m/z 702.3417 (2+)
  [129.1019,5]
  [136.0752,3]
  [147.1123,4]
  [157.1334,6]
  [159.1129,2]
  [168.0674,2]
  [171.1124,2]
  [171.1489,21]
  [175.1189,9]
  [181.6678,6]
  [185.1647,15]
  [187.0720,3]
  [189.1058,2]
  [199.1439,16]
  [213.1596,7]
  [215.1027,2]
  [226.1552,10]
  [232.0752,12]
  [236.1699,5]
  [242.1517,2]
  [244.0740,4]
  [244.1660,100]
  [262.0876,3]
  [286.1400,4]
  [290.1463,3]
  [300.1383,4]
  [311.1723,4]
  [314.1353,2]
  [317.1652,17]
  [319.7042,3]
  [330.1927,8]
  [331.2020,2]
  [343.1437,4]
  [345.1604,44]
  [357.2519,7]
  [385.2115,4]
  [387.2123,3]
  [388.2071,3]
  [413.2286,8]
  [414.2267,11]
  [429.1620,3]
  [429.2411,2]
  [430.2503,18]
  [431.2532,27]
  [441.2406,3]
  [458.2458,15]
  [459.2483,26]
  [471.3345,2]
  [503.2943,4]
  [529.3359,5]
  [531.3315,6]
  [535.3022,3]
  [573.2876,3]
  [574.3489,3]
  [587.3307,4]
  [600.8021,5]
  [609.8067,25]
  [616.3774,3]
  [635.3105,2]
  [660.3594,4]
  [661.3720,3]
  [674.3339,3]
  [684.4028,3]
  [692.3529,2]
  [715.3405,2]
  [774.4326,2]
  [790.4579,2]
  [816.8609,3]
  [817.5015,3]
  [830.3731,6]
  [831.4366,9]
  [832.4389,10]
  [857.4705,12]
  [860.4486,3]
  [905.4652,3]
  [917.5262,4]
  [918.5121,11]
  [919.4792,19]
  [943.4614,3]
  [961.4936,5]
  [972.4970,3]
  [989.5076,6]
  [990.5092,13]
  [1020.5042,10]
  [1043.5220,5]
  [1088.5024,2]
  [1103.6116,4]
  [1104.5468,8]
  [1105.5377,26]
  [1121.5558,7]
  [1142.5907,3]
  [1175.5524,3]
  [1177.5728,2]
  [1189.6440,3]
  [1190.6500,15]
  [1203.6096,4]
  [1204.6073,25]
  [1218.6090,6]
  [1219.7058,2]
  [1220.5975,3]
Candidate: C(cam)TVADPTLFSHR (highly likely)
Modified residues: carbamidomethylation on C1; Theoretical neutral mass: 1402.6663 Da; Precursor mass error: +1.8 ppm; Explained intensity: 6%; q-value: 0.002; Protein: Purine nucleoside phosphorylase Rv2149c (Rv2149c, P9WKD5); Measured neutral mass: 1402.669 Da
Annotation: 175.1189 -> y1, 244.0740 -> b2-H2O, 262.0876 -> b2, 343.1437 -> b3-H2O, 429.2411 -> y7^2, 857.4705 -> y7, 972.4970 -> y8, 1043.5220 -> y9, 1142.5907 -> y10
Apparently also in the isolation window: VVVDASGNESIGVR, charge 2, m/z 701.37; its peaks: 199.1439 -> b2, 531.3315 -> y5, 831.4366 -> y8, 989.5076 -> y10, 1203.6096 -> y12

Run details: Derived from Mycobacterium tuberculosis H37Rv. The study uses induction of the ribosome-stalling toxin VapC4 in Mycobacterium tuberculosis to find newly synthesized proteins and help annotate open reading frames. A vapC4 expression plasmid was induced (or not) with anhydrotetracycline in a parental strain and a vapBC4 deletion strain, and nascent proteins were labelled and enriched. Cleaved with trypsin. MS used: Orbitrap Eclipse.